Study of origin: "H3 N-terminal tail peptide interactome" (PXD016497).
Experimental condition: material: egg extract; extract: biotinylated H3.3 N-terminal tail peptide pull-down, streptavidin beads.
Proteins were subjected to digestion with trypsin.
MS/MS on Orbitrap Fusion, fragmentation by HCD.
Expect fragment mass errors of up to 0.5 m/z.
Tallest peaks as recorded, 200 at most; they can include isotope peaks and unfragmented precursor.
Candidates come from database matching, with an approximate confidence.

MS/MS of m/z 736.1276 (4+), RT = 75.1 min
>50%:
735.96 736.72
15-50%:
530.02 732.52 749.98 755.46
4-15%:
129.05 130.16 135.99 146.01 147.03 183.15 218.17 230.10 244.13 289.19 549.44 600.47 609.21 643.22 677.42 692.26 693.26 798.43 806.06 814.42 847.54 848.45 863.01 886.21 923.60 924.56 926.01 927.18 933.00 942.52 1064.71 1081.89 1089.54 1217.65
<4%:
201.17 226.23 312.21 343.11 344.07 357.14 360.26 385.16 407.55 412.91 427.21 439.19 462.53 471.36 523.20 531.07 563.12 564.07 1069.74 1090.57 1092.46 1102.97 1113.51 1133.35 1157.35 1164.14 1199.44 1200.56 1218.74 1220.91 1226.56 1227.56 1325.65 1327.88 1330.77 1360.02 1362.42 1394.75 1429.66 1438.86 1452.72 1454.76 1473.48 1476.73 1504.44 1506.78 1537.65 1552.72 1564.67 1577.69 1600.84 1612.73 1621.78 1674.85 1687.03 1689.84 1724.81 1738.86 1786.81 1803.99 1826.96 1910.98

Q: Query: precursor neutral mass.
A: 2940.481 Da, where the mass equals 4 times (m/z − 1.00728).

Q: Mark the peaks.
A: 147.03 = y1 +K | 218.17 = y2 +A | 289.19 = y3 +A | 549.44 = y5 +FL | 677.42 = y6 +Q | 814.42 = y7 +H | 942.52 = y8 +Q | 1089.54 = y9 +F | 1217.65 = y10 +Q | 1330.77 = y11 +L | 886.21 = y23 3+ | 923.60 = y24 3+ +L | 755.46 = b6 | 427.21 = b7 2+ +P | 692.26 = b12 2+ | 749.98 = b13 2+ +D | 1724.81 = b15 +LL | 863.01 = b15 2+ | 927.18 = b16 2+ +Q | 1064.71 = b18 2+ +FQ | 1133.35 = b19 2+ +H | 798.43 = b20 3+ +Q | 847.54 = b21 3+ +F | 129.05 = y1-H2O | 201.17 = y2-NH3 | 385.16 = y4-NH3 | 924.56 = y8-H2O | 1200.56 = y10-NH3 | 146.01 = a1 | 1090.57 = y9 isotope | 1218.74 = y10 isotope

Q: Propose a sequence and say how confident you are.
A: [Acetyl]-MLSRPKPGESEEDLLQFQHQFLAAK
Chance of being right: 0.99
Close rivals: none

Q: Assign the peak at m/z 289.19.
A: The ion y3 accounts for m/z 289.19: the last 3 residues (AAK), charge 1+.

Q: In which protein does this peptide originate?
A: RNA polymerase II-associated protein 1 (XELAEV_18041091mg, A0A974C1H2), residues 1 to 25 (not unique: other genes encoding it, 1).